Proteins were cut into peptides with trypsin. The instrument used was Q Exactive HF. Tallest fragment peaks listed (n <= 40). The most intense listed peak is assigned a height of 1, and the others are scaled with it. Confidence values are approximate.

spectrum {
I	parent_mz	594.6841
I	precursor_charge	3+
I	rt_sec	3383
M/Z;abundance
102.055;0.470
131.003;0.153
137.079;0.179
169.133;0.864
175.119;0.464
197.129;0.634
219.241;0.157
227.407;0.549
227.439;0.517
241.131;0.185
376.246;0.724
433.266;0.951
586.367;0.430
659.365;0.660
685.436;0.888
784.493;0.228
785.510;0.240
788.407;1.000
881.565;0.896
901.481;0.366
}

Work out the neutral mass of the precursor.
The neutral mass is 1781.030 Da, from (m/z − 1.00728) × 3.

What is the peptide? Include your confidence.
(itraq8)-AGPEELPVVGQLLR
Reliability: secure
Close rivals: -

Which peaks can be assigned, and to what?
- immonium E, 102.06
- internal-PV-CO, 169.13
- y1, 175.12
- internal-PV, 197.13
- b1, 376.25
- b2, 433.27
- y5, 586.37
- b4, 659.37
- y6, 685.44
- y7, 784.49
- b5, 788.41
- y8, 881.57
- b6, 901.48

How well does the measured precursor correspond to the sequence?
Calculation gives m/z 594.6857, hence an error of -2.8 ppm.

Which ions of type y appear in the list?
y1, y5, y6, y7 and y8.

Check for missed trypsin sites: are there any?
No missed sites.

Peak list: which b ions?
b1, b2, b4, b5 and b6.